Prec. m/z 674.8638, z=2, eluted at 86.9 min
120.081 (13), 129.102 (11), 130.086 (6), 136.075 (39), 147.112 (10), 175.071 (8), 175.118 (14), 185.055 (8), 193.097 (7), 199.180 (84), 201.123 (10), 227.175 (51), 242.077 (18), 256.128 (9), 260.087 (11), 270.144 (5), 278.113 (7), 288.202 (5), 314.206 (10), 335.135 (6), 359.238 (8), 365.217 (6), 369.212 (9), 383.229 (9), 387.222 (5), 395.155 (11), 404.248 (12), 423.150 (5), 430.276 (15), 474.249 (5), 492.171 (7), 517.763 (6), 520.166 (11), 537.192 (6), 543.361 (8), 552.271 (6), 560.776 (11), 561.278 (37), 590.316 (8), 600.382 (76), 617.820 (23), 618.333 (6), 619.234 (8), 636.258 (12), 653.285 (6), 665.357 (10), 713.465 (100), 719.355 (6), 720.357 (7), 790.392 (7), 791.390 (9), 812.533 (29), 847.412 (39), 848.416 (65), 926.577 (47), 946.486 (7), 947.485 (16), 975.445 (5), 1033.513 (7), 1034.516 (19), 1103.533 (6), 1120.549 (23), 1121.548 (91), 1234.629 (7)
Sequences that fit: {"DSGYNVLGLAALR": "99%"}
Mods: none | Formula: C59H97N17O19 | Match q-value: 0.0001 | Protein: Uncharacterized protein (AXG93_909s1070, A0A176VFA8) | Protein positions: 860-872 | Precursor neutral mass: 1347.713 Da
Ion assignments: 175.118 (y1), 288.202 (y2), 359.238 (y3), 430.276 (y4), 543.361 (y5), 600.382 (y6), 713.465 (y7), 812.533 (y8), 926.577 (y9), 260.087 (b3), 423.150 (b4), 537.192 (b5), 636.258 (b6), 185.055 (b2-H2O), 242.077 (b3-H2O), 520.166 (b5-NH3), 619.234 (b6-NH3), 175.071 (a2), 395.155 (a4), 335.135 (int(GYN)), 136.075 (immonium Y)

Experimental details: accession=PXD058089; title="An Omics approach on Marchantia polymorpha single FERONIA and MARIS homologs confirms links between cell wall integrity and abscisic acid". Sample source (organism): Marchantia polymorpha. The sample: run type: fraction series; material: thallus with rhizoids; pooled conditions: Tak-1, Tak-2, Mpfer-1, Mpmri-1; extract: strong cation exchange fractionation; fraction: SCX fraction 7. Proteolysis was carried out with trypsin. Recorded with HCD fragmentation (instrument: Q Exactive Plus).